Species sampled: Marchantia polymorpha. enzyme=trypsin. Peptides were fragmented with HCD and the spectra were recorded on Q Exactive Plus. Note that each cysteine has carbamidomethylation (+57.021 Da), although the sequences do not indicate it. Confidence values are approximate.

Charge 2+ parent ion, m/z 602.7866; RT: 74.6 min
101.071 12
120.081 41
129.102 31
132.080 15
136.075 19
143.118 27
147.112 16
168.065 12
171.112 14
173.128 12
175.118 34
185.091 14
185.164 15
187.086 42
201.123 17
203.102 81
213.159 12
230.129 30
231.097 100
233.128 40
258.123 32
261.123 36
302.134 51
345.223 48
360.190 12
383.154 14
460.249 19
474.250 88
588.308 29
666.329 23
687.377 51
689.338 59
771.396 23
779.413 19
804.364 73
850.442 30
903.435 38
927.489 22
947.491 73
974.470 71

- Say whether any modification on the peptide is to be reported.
  Nope.

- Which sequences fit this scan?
  1) TEAVDGFYFR (99%)

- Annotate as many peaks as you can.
    120.081 immonium F
  136.075 immonium Y
  143.118 internal AV-CO
  171.112 internal AV
  175.118 y1
  203.102 a2
  231.097 b2
  302.134 b3
  689.338 y5
  804.364 y6
  903.435 y7
  974.470 y8

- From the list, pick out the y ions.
  y1, y5, y6, y7 and y8.

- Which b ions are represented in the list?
  b2 and b3.